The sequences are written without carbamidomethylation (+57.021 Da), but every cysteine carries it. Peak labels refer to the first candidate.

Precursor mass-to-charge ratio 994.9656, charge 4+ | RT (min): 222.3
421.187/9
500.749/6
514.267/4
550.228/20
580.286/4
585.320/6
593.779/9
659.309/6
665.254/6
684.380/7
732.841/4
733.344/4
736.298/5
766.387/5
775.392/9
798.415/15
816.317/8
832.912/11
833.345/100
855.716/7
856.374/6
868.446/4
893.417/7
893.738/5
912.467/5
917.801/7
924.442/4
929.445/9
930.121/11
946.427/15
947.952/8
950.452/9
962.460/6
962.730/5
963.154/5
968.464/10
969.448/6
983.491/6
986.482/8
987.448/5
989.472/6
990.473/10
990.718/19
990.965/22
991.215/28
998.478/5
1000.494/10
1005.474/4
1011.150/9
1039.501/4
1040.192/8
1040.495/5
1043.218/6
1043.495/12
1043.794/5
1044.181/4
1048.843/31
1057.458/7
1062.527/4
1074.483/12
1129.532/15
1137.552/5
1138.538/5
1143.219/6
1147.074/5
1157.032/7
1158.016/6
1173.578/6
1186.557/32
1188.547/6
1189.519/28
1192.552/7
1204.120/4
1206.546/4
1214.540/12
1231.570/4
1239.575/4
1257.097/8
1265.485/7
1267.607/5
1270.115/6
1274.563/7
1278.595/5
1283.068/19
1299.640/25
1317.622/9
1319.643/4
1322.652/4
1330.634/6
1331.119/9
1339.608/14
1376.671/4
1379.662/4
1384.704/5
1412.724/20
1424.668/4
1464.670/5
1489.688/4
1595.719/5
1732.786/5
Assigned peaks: {"421.19": "y3", "550.23": "y4", "665.25": "y5", "736.30": "y6", "833.35": "y7", "946.43": "y8", "1074.48": "y9", "1189.52": "y10", "1317.62": "y11", "659.31": "y11++", "1464.67": "y12", "732.84": "y12++", "1157.03": "y19++", "1214.54": "y20++", "1283.07": "y21++", "855.72": "y21+++", "1339.61": "y22++", "893.42": "y22+++", "1424.67": "y24++", "514.27": "b4", "684.38": "b6", "798.42": "b7", "929.45": "b8", "1000.49": "b9", "500.75": "b9++", "1129.53": "b10", "1186.56": "b11", "593.78": "b11++", "1299.64": "b12", "1412.72": "b13", "775.39": "b14++", "832.91": "b15++", "947.95": "b17++", "998.48": "b18++", "1062.53": "b19++", "1192.55": "b21++", "1257.10": "b22++", "1330.63": "b23++", "930.12": "b24+++", "968.46": "b25+++", "1011.15": "b26+++", "1048.84": "b27+++", "1143.22": "b30+++", "1239.58": "b32+++", "816.32": "y7-NH3", "1057.46": "y9-NH3", "1274.56": "y21-NH3++", "1331.12": "y22-NH3++", "766.39": "b14-H2O++", "989.47": "b18-H2O++", "990.47": "p-H2O++++", "990.72": "p-NH3++++", "733.34": "y12++ 13C", "990.97": "p-NH3++++ 13C", "991.22": "p-NH3++++ 13C2"}
What it could be:
- ERVEAVNMAEGIIHDTETKMEEFKDQLPADECNK (confidence 0.99)
PTMs: only the fixed ones; Theoretical neutral mass: 3975.8289 Da; Precursor mass error: +1.1 ppm; Share of listed intensity explained: 74%; Cleavages seen: 26 of 33; From protein: Stress-70 protein, mitochondrial (HSPA9, P38646); Position in protein: 577-610; Taxon: Homo sapiens; Residues whose order the peaks leave open: E1-E4, A5-V6, T16-E17, M20-E21, N33-K34

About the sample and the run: The biological material was derived from Homo sapiens. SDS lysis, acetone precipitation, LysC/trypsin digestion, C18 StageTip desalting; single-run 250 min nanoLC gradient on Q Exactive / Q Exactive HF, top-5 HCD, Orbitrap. Proteins were digested with trypsin. Fragmentation = HCD.